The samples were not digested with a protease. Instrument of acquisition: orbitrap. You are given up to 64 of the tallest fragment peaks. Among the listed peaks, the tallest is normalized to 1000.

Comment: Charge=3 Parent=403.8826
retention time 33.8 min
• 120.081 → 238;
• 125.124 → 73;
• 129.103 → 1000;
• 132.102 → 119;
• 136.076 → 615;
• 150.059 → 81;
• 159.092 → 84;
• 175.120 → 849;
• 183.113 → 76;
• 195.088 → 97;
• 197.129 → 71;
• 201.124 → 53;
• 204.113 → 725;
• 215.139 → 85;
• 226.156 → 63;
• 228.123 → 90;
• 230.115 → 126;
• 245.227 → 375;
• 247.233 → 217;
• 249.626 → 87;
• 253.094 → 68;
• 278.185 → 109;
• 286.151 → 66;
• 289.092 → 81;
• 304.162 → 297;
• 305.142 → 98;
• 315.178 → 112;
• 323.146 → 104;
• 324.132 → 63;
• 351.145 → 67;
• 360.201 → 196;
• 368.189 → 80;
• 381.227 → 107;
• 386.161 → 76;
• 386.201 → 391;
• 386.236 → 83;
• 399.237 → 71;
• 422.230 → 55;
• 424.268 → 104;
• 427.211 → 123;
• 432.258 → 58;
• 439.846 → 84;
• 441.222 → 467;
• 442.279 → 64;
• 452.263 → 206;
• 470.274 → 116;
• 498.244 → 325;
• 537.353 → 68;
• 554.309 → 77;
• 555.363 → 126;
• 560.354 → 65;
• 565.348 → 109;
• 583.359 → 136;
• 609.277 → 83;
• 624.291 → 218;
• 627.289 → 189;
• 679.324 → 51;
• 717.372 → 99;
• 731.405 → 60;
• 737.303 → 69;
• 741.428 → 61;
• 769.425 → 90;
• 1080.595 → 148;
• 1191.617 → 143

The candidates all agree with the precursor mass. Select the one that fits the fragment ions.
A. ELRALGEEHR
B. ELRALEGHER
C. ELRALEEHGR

Pick B, ELRALEGHER. The matched b and y ions number 8 for A, 11 for B and 8 for C.

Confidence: almost certain
Ion assignments: {"y(1) +R": 175.120, "y(2) +E": 304.162, "y(3) +H": 441.222, "y(4) +G": 498.244, "y(4) 2+": 249.626, "y(5) +E": 627.289, "y(9)": 1080.595, "b(3) +ELR": 399.237, "b(4) +A": 470.274, "b(5) +L": 583.359, "b(7) +EG": 769.425, "y(2)-H2O": 286.151, "y(5)-H2O": 609.277, "y(5)-H2O 2+": 305.142, "b(3)-H2O": 381.227, "b(4)-H2O": 452.263, "b(5)-H2O": 565.348, "a(2)": 215.139, "a(4)": 442.279, "a(5)": 555.363, "a(7)": 741.428, "EGH internal": 324.132}